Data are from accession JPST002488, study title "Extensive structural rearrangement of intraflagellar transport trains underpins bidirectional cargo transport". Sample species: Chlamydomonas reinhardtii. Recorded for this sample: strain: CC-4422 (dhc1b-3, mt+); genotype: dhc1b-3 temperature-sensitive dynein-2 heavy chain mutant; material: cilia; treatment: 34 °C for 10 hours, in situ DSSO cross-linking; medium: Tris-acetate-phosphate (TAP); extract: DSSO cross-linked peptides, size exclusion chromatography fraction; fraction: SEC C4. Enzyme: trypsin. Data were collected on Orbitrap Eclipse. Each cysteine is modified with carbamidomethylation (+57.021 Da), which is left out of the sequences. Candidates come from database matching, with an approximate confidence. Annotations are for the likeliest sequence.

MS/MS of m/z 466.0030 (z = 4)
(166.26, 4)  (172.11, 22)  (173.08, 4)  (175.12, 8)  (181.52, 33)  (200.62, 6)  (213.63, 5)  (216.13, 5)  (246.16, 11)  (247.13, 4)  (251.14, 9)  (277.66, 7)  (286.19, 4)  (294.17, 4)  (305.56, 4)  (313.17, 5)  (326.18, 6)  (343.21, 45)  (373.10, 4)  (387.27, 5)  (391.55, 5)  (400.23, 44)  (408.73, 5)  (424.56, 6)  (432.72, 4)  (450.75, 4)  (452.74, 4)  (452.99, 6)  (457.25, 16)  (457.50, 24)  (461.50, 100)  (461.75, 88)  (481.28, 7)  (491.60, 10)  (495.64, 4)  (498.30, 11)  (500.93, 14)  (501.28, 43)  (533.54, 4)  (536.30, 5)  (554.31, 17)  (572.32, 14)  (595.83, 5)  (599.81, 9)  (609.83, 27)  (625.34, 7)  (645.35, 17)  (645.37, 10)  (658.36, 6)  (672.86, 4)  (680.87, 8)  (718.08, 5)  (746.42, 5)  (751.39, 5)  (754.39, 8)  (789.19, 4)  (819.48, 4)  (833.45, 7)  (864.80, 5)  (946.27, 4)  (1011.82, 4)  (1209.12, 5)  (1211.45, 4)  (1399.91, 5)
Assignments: 175.12 is y1+ +R | 246.16 is y2+ +A | 343.21 is y3+ +P | 172.11 is y3++ | 400.23 is y4+ +G | 200.62 is y4++ | 501.28 is y5+ +T | 251.14 is y5++ | 572.32 is y6+ +A | 498.30 is b4+ | 645.37 is b5+ +F | 746.42 is b6+ +T | 833.45 is b7+ +S | 481.28 is b8++ +K | 609.83 is b10++ +QE | 645.35 is b11++ +A | 680.87 is b12++ +A | 326.18 is y3-NH3+ | 554.31 is y6-H2O+ | 277.66 is y6-H2O++ | 625.34 is y7-H2O+ | 313.17 is y7-H2O++ | 754.39 is y8-H2O+ | 599.81 is y12-H2O++ | 536.30 is b9-H2O++ | 751.39 is b14-NH3++ | 461.50 is p-H2O++++ | 461.75 is p-NH3++++ | 216.13 is int SK
Best candidate: KLQQFTSKQEAATGPAR
Posterior probability: 0.99
Other possibilities: none close
PTMs: none
Share of listed intensity explained: 70%
Residues whose order the peaks leave open: K1-Q4, Q9-E10